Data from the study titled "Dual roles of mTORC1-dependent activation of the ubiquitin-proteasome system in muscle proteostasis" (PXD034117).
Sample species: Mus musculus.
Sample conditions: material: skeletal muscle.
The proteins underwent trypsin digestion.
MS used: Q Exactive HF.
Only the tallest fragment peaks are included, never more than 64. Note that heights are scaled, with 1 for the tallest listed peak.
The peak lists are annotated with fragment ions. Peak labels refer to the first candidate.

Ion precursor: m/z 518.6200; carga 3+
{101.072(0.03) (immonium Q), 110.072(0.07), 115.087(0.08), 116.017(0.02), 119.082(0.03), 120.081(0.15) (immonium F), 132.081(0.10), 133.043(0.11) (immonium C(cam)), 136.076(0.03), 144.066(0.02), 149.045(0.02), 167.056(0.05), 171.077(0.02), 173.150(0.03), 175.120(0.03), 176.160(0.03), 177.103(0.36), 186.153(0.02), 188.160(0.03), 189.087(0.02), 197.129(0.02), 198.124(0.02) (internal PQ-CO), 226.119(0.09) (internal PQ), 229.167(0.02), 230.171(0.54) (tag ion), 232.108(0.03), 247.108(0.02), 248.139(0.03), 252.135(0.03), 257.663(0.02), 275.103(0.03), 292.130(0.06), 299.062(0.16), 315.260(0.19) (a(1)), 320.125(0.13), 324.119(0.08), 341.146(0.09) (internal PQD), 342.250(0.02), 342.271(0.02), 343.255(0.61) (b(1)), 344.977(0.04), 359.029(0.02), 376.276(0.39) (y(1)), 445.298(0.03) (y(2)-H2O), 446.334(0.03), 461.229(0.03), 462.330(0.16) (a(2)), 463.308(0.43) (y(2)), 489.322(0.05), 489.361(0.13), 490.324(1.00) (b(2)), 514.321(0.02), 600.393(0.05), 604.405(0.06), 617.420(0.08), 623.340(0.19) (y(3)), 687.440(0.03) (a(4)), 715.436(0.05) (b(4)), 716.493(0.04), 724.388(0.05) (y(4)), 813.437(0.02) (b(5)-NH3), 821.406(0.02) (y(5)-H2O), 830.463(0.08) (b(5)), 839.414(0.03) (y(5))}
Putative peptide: (tmt)-LFPQDTC(cam)SK(tmt), high
Formula: C63[13C]8H114N14[15N]2O20S
Precursor error: +3.6 ppm
Intensity explained: 66%
From protein: Microtubule-associated protein (Map4, A0A0G2JFH2)
Position in protein: 792-800
Taxon: Mus musculus
Observed mass: 1552.838 Da